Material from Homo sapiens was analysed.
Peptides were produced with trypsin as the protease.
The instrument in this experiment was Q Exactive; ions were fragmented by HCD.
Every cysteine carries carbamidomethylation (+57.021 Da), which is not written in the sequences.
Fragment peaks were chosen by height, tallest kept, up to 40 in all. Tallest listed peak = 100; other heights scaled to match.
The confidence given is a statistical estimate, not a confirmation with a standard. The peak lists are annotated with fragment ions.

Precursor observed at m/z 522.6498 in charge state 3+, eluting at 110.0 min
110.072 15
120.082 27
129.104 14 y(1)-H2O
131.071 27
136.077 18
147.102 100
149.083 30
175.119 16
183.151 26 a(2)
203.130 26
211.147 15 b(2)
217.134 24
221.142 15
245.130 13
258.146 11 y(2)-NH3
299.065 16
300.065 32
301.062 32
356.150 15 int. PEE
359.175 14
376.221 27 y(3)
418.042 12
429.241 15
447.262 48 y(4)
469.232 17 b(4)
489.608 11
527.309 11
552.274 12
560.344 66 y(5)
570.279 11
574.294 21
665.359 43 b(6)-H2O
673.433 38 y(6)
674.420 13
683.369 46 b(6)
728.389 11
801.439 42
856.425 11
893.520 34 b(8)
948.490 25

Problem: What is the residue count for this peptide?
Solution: 14 residues long.

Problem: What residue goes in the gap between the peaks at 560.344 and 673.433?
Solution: The gap is 113.089, which matches leucine or isoleucine (L/I), residue mass 113.084.

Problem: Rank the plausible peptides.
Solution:
#1 LPEELTPLILATQK (98%)

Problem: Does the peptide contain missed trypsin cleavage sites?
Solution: No missed sites.